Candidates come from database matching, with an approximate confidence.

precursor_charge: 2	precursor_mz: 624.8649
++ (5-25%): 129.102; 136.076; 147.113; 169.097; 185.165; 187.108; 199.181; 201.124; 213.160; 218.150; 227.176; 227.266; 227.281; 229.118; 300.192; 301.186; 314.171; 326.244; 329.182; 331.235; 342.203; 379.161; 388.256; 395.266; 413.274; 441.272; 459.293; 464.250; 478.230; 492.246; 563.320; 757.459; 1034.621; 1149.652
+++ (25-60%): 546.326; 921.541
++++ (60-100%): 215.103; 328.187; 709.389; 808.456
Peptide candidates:
1. VDLLVYSAGIAK [firm, 99%]
Modified residues: none | Elemental formula: C58H97N13O17 | Precursor error: +2.2 ppm | Residues whose order the peaks leave open: none
What each peak is: {"147.113": "y1", "218.150": "y2", "331.235": "y3", "388.256": "y4", "459.293": "y5", "546.326": "y6", "709.389": "y7", "808.456": "y8", "921.541": "y9", "1034.621": "y10", "1149.652": "y11", "215.103": "b2", "328.187": "b3", "441.272": "b4", "129.102": "y1-H2O", "201.124": "y2-NH3", "187.108": "a2", "300.192": "a3", "413.274": "a4", "185.165": "LV-CO internal", "199.181": "LL-CO internal", "213.160": "LV internal", "227.176": "LL internal", "229.118": "DL internal", "326.244": "LLV internal", "329.182": "SAGI internal", "342.203": "DLL internal", "379.161": "YSAG internal", "136.076": "Imm-Y"}

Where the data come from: Enzymatic digestion was performed using trypsin. Fragmentation | HCD.